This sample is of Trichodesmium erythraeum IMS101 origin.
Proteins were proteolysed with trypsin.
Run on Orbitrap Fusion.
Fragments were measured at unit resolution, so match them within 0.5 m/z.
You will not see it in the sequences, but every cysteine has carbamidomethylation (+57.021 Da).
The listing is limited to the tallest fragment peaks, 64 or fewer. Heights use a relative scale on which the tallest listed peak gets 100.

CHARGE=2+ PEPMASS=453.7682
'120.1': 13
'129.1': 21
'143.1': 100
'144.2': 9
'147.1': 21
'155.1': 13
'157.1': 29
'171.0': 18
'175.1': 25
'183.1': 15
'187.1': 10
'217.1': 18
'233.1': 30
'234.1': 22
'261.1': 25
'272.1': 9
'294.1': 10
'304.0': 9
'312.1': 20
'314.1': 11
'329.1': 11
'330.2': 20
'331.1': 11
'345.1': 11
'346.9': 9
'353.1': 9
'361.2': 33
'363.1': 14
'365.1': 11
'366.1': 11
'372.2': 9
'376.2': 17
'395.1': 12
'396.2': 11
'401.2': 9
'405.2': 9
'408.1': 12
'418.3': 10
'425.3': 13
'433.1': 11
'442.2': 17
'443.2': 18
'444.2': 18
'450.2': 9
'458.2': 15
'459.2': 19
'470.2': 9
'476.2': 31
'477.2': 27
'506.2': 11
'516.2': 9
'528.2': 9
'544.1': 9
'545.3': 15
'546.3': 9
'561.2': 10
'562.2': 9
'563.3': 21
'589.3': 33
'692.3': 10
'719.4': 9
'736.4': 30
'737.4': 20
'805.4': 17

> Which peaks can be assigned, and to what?
147.1: y1
361.2: y3
476.2: y4
589.3: y5
736.4: y6
425.3: y7++
171.0: b2
129.1: y1-H2O
458.2: y4-H2O
459.2: y4-NH3
528.2: b5-H2O
143.1: a2
120.1: imm. F

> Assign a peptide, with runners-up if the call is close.
GIFIDTIK (secure)

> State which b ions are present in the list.
b2.